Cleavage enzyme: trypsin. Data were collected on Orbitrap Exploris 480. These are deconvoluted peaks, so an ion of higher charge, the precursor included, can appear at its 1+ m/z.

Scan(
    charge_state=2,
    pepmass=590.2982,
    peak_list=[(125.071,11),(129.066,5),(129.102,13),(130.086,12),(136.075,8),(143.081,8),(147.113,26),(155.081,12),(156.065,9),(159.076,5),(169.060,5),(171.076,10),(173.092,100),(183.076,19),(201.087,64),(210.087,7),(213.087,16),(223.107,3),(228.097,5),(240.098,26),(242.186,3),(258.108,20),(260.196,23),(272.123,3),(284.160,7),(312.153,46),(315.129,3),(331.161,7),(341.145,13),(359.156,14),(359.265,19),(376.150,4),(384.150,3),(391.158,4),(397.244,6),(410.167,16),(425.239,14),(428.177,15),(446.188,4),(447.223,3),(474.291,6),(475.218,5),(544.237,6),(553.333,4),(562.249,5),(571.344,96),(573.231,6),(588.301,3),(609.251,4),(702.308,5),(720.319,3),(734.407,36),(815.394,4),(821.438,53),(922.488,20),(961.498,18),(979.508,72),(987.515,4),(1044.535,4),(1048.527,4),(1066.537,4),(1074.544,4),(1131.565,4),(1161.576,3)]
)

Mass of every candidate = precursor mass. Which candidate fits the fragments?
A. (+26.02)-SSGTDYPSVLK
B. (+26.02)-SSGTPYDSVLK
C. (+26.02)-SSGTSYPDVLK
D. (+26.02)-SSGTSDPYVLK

C

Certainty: 85%
Fragment annotation:
147.113: y1
260.196: y2
359.265: y3
474.291: y4
571.344: y5
734.407: y6
821.438: y7
922.488: y8
979.508: y9
1066.537: y10
201.087: b2
258.108: b3
359.156: b4
446.188: b5
609.251: b6
129.102: y1-H2O
130.086: y1-NH3
242.186: y2-H2O
553.333: y5-H2O
961.498: y9-H2O
1048.527: y10-H2O
183.076: b2-H2O
240.098: b3-H2O
341.145: b4-H2O
428.177: b5-H2O
173.092: a2
331.161: a4
159.076: GT internal
213.087: PD internal
312.153: PDV internal
376.150: YPD internal
425.239: PDVL internal
475.218: YPDV internal
136.075: imm Y